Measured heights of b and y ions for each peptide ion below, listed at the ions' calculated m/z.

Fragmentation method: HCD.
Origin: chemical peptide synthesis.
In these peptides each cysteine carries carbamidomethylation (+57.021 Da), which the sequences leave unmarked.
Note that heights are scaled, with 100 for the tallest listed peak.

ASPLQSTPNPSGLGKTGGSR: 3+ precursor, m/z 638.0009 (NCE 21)
```text
708.365/100 (y15^2+)
614.326/89 (y13^2+)
772.395/70 (y16^2+)
664.849/26 (y14^2+)
497.272/21 (b5)
877.463/18 (y18^2+)
369.213/17 (b4)
828.937/15 (y17^2+)
584.304/8 (b6)
159.076/6 (b2)
685.352/6 (b7)
508.778/5 (y11^2+)
256.129/4 (b3)
477.242/2 (y5)
239.124/1 (y5^2+)
```

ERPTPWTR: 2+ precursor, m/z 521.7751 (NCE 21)
```text
457.254/100 (y7^2+)
757.399/46 (y6)
286.151/31 (b2)
175.119/11 (y1)
868.431/5 (b7)
```

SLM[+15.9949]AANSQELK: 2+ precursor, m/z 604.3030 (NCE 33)
```text
860.447/100 (y8)
789.410/70 (y7)
718.373/53 (y6)
1007.483/41 (y9)
604.330/40 (y5)
201.123/38 (b2)
348.159/30 (b3)
504.245/24 (y9^2+)
260.197/22 (y2)
147.113/22 (y1)
389.239/10 (y3)
419.196/10 (b4)
517.298/8 (y4)
490.233/5 (b5)
560.787/2 (y10^2+)
948.409/1 (b9)
691.308/1 (b7)
395.209/1 (y7^2+)
```

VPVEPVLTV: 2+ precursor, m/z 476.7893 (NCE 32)
```text
219.134/100 (y2)
621.361/95 (b6)
118.086/67 (y1)
425.239/61 (b4)
197.128/52 (b2)
522.292/47 (b5)
734.445/44 (b7)
296.197/16 (b3)
835.492/6 (b8)
```

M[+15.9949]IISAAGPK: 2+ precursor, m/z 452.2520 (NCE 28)
```text
643.377/100 (y7)
530.293/58 (y6)
261.127/25 (b2)
374.211/12 (b3)
756.461/10 (y8)
244.166/9 (y2)
443.261/9 (y5)
372.224/8 (y4)
301.187/8 (y3)
147.113/4 (y1)
322.192/2 (y7^2+)
461.243/1 (b4)
532.280/1 (b5)
```

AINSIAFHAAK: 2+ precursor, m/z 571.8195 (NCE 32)
```text
644.352/100 (y6)
958.510/99 (y9)
185.128/52 (b2)
844.468/50 (y8)
757.436/40 (y7)
426.246/31 (y4)
573.314/29 (y5)
386.203/22 (b4)
479.759/19 (y9^2+)
299.171/18 (b3)
289.187/14 (y3)
147.113/9 (y1)
218.150/8 (y2)
854.452/6 (b8)
422.737/6 (y8^2+)
536.301/5 (y10^2+)
925.489/4 (b9)
379.221/3 (y7^2+)
427.730/2 (b8^2+)
996.526/2 (b10)
570.325/1 (b6)
499.287/1 (b5)
1071.595/1 (y10)
322.679/1 (y6^2+)
717.393/1 (b7)
```

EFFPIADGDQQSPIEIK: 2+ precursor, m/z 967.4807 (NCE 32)
```text
277.118/100 (b2)
1300.638/89 (y12)
599.376/77 (y5)
755.891/77 (y14^2+)
1229.601/59 (y11)
1510.775/57 (y14)
686.408/49 (y6)
1114.574/45 (y10)
260.197/34 (y2)
147.113/25 (y1)
829.425/24 (y15^2+)
942.525/24 (y8)
389.239/21 (y3)
1413.722/18 (y13)
424.187/12 (b3)
814.467/10 (y7)
521.239/10 (b4)
1057.552/9 (y9)
650.823/6 (y12^2+)
502.324/5 (y4)
992.436/3 (b9)
```

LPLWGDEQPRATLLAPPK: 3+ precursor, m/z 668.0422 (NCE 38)
```text
341.218/100 (y3)
244.166/64 (y2)
211.144/42 (b2)
147.113/34 (y1)
682.852/11 (b12^2+)
171.113/10 (y3^2+)
412.255/9 (y4)
896.491/8 (y16^2+)
839.949/7 (y15^2+)
660.885/7 (y12^2+)
739.394/6 (b13^2+)
746.910/6 (y14^2+)
324.228/5 (b3)
```

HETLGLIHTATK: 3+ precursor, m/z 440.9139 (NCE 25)
```text
557.304/100 (y5)
651.346/95 (b6)
279.156/71 (y5^2+)
420.245/52 (y4)
538.262/51 (b5)
451.248/43 (b8^2+)
267.109/37 (b2)
670.388/35 (y6)
592.338/34 (y11^2+)
147.113/32 (y1)
335.698/31 (y6^2+)
587.814/31 (b11^2+)
764.430/30 (b7)
527.816/26 (y10^2+)
537.291/25 (b10^2+)
840.494/23 (y8)
501.772/20 (b9^2+)
420.751/14 (y8^2+)
248.160/12 (y2)
368.156/9 (b3)
477.293/8 (y9^2+)
326.177/5 (b6^2+)
```

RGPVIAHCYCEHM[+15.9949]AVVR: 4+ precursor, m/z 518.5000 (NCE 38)
```text
594.372/100 (b6)
410.251/89 (b4)
444.293/69 (y4)
175.119/65 (y1)
523.335/62 (b5)
446.235/31 (b8^2+)
672.303/22 (b11^2+)
366.219/20 (b7^2+)
527.766/19 (b9^2+)
591.328/17 (y5)
373.256/16 (y3)
731.431/16 (b7)
494.224/16 (b12^3+)
670.781/15 (y10^2+)
214.130/15 (b2)
274.187/13 (y2)
493.209/11 (y11^3+)
607.781/11 (b10^2+)
590.766/11 (y9^2+)
```

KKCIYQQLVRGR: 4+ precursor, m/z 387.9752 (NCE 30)
```text
428.759/100 (y7^2+)
510.291/57 (y8^2+)
364.730/54 (y6^2+)
300.701/15 (y5^2+)
474.266/11 (y11^3+)
129.102/9 (b2^2+)
646.848/6 (y10^2+)
566.833/6 (y9^2+)
232.140/4 (y2)
244.159/4 (y4^2+)
175.119/4 (y1)
417.228/3 (b3)
530.312/3 (b4)
340.530/2 (y8^3+)
257.197/2 (b2)
487.310/1 (y4)
600.394/1 (y5)
194.624/1 (y3^2+)
693.375/1 (b5)
431.568/1 (y10^3+)
209.118/1 (b3^2+)
286.175/1 (y7^3+)
265.660/1 (b4^2+)
```

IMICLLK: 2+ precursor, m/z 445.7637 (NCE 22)
```text
646.396/100 (y5)
777.436/51 (y6)
245.132/30 (b2)
533.312/12 (y4)
147.113/4 (y1)
389.222/3 (y6^2+)
631.331/3 (b5)
323.701/2 (y5^2+)
260.197/2 (y2)
373.281/2 (y3)
518.247/1 (b4)
358.216/1 (b3)
744.415/1 (b6)
```